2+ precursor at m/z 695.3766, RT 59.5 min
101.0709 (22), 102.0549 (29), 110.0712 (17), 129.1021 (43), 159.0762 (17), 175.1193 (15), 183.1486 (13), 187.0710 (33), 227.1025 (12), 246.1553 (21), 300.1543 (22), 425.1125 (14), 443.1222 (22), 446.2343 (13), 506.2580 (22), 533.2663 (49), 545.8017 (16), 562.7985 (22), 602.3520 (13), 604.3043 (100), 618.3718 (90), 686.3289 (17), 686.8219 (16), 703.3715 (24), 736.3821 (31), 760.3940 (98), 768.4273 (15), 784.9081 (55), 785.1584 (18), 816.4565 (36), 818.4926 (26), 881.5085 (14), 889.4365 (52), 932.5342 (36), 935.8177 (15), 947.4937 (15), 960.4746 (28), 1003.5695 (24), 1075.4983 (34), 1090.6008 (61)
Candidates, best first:
  DAISANSIPAFRK - secure, 99%
Modifications: none; Chemical formula: C61H100N18O19; Calculated mass: 1388.7412 Da; Cleavages seen: 6 of 12; Measured neutral mass: 1388.739 Da
Ion assignments: 129.1021 y1-18; 159.0762 a2; 187.0710 b2; 300.1543 b3; 545.8017 y10(2+); 602.3520 y11(2+); 618.3718 y5; 818.4926 y7; 932.5342 y8; 1003.5695 y9; 1090.6008 y10
Likely co-fragmented peptide: LPADKAATLQDAEGVASAEAR, 3+, precursor 695.36. Ions: 175.1193 y1; 246.1553 y2; 446.2343 y4; 533.2663 y5; 604.3043 y6; 703.3715 y7; 760.3940 y8; 768.4273 b8; 881.5085 b9; 889.4365 y9; 960.4746 y10; 1075.4983 y11

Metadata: Recorded for this sample: material: tempeh; extract: SDS lysate, S-Trap tryptic peptides. The proteins underwent trypsin digestion. Measured on Orbitrap Exploris 480 (HCD).